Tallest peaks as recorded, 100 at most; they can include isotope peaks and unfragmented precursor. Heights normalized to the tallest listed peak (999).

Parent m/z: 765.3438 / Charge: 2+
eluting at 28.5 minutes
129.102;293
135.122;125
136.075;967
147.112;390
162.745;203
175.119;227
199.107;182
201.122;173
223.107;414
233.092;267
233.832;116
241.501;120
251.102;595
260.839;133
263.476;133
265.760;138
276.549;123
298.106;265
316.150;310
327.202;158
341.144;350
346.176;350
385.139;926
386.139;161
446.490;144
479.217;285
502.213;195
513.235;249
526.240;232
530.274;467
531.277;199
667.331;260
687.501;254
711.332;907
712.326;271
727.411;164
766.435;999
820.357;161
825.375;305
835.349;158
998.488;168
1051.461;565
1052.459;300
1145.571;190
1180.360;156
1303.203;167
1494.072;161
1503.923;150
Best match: YSLDPENPTKSC(+47.98)K
ID confidence: high
Chemical formula: C63H100N16O26S; Precursor mass error: +1.0 ppm; Cleavages seen: 8 of 12; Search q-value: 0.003; Protein match: Large ribosomal subunit protein uL22 (RPL17, P18621)
Fragment matches:
m/z 147.112: y1
m/z 298.106: y2
m/z 385.139: y3
m/z 513.235: y4
m/z 711.332: y6
m/z 825.375: y7
m/z 1051.461: y9
m/z 526.240: y9++
m/z 251.102: b2
m/z 479.217: b4
m/z 129.102: y1-H2O
m/z 233.092: b2-H2O
m/z 346.176: b3-H2O
m/z 223.107: a2
m/z 199.107: internal-PT
m/z 201.122: internal-SL
m/z 316.150: internal-SLD
m/z 327.202: internal-PTK
m/z 341.144: internal-PEN
m/z 136.075: immonium Y
m/z 386.139: y3 M+1
m/z 1052.459: y9 M+1

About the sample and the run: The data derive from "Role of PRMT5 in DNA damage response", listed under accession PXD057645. Species: Homo sapiens. The study examines PRMT5, a symmetric arginine dimethyltransferase, and its interacting nuclear and mitochondrial proteins in human cells, and evaluates arginine methylation of these partners. The proteins had been digested by trypsin. The spectra come from Orbitrap Exploris 240, and fragmentation was by HCD.